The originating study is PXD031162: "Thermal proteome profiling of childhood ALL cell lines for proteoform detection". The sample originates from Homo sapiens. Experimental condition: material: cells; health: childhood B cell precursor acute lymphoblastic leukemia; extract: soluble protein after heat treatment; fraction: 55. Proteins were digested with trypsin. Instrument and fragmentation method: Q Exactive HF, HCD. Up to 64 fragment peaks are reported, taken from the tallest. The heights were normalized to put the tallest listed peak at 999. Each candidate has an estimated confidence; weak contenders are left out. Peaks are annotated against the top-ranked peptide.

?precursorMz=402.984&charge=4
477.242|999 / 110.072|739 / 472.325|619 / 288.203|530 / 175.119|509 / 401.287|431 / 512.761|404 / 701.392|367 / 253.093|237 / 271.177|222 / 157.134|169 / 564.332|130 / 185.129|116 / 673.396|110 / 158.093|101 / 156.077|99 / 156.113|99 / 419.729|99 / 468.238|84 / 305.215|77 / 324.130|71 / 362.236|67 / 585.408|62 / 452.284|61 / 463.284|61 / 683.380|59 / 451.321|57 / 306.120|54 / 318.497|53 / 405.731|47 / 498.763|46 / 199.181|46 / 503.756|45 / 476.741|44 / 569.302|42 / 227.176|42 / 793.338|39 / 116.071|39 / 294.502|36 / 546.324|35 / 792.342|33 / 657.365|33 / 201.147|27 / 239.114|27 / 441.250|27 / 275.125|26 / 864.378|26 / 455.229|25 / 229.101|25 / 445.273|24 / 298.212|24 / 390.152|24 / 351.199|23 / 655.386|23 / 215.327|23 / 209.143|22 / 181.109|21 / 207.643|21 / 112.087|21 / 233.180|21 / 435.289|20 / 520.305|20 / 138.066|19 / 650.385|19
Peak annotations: 175.119: y1+, 288.203: y2+, 401.287: y3+, 201.147: y3++, 472.325: y4+, 585.408: y5+, 362.236: b1+, 463.284: b2+, 564.332: b3+, 701.392: b4+, 351.199: b4++, 419.729: b5++, 477.242: b6++, 318.497: b6+++, 512.761: b7++, 569.302: b8++, 158.093: y1-NH3+, 271.177: y2-NH3+, 445.273: b2-H2O+, 546.324: b3-H2O+, 683.380: b4-H2O+, 468.238: b6-H2O++, 503.756: b7-H2O++, 435.289: a2+, 673.396: a4+, 157.134: internal-AL-CO, 185.129: internal-AL, 199.181: internal-IL-CO, 227.176: internal-IL, 239.114: internal-TH, 253.093: internal-HD, 275.125: internal-HH, 298.212: internal-LAI, 324.130: internal-HDA, 390.152: internal-HHD, 110.072: immonium H, 112.087: immonium R-NH3, 305.215: cleaved tag
Peptide call: [+304.2071]-GTTHHDALAILR [99%]
Molecular formula: C64[13C]7H118N20[15N]2O20
Calculated monoisotopic mass: 1607.9068 Da
Protein's organism: Homo sapiens
Measured neutral mass: 1607.907 Da
Residues whose order the peaks leave open: none